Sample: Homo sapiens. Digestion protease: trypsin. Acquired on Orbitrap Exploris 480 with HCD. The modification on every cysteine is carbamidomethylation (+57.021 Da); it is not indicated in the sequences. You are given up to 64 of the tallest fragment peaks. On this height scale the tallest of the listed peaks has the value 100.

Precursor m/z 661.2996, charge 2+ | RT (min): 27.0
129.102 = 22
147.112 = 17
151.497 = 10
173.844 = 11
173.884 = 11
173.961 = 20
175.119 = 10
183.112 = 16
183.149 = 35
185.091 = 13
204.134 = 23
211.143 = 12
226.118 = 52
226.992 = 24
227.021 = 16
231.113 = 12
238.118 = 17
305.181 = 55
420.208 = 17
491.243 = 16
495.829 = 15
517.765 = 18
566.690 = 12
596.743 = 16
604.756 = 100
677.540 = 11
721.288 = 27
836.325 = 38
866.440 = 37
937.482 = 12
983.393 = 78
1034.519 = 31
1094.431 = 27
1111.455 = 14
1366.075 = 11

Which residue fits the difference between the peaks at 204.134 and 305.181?
Difference 101.047, in line with threonine (T) (residue mass 101.048).

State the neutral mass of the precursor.
Computed: 1320.585 Da. Method: (m/z − 1.00728) × 2.

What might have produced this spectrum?
LPQFDDDADTGK, 0.99

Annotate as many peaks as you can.
m/z 129.102: y1-H2O
m/z 147.112: y1
m/z 183.149: a2
m/z 204.134: y2
m/z 211.143: b2
m/z 226.118: internal PQ
m/z 305.181: y3
m/z 420.208: y4
m/z 491.243: y5
m/z 604.756: y11^2
m/z 836.325: y8
m/z 983.393: y9
m/z 1094.431: y10-NH3
m/z 1111.455: y10

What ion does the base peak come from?
Ion: y11^2. m/z: 604.756. Corresponds to the last 11 residues (PQFDDDADTGK), charge 2+.

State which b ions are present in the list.
b2.

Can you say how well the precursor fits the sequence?
Using the theoretical m/z of 661.2990, one obtains an error of +1.0 ppm.

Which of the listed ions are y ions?
y1, y2, y3, y4, y5, y8, y9, y10 and y11.